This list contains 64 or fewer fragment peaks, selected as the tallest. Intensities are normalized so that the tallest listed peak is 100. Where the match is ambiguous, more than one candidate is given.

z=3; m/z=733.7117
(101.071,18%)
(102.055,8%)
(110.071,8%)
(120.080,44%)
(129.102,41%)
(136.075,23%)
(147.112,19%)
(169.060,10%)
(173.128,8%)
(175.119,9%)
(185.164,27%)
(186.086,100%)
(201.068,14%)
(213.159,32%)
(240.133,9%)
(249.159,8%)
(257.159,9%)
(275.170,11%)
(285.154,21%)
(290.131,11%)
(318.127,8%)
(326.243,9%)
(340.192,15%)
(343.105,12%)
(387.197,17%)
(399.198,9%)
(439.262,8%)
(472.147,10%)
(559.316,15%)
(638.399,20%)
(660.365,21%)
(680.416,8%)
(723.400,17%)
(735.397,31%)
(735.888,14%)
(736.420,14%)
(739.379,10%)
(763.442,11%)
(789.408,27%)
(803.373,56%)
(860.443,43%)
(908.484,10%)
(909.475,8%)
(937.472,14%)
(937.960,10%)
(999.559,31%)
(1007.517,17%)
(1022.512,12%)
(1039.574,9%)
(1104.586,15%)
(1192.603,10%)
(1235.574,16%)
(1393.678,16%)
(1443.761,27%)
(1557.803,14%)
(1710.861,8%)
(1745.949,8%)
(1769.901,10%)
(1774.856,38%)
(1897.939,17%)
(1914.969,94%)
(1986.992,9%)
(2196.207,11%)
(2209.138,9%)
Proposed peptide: no reliable match

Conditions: Organisms in this study: Homo sapiens and Mus musculus. Experimental condition: method: HCD, Orbitrap MS/MS peak list (MaxQuant). Digest: trypsin. These are deconvoluted peaks, so an ion of higher charge, the precursor included, can appear at its 1+ m/z.